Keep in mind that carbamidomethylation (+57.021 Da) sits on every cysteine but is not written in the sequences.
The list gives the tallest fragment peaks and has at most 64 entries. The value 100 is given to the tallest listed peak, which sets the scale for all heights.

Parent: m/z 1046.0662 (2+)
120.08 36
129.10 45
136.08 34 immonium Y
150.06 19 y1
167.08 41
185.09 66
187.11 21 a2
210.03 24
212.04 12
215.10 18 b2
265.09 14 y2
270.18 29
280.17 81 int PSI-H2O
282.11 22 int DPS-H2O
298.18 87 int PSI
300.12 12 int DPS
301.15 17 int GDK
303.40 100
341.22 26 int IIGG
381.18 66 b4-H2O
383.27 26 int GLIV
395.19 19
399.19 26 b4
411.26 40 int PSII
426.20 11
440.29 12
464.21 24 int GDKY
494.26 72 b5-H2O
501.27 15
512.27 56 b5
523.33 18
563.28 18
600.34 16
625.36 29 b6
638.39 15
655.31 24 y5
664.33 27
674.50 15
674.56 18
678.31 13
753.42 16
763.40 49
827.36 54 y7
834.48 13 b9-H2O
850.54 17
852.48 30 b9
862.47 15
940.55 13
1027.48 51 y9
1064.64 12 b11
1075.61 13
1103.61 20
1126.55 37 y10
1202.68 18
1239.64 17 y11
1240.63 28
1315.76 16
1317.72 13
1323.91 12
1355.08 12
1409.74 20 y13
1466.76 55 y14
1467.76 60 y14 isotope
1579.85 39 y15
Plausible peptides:
  VDPSIIGGLIVSIGDKYVDM (firm)
Modified residues: none; Monoisotopic mass: 2090.0969 Da; Precursor mass error: +10.0 ppm; Share of listed intensity explained: 58%; Bonds covered: 12 of 19; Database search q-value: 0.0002; Measured neutral mass: 2090.118 Da; Residues the ladder does not order: V1-D2, P3-S4, G8-L9, S12-I13, G14-D15, K16-V18

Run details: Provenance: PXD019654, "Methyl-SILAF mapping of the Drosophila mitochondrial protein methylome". This one is from Drosophila melanogaster. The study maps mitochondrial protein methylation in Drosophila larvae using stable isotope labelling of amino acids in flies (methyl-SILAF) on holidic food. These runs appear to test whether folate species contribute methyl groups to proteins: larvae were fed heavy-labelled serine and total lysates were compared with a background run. The digesting enzyme was trypsin. Fragmented using HCD.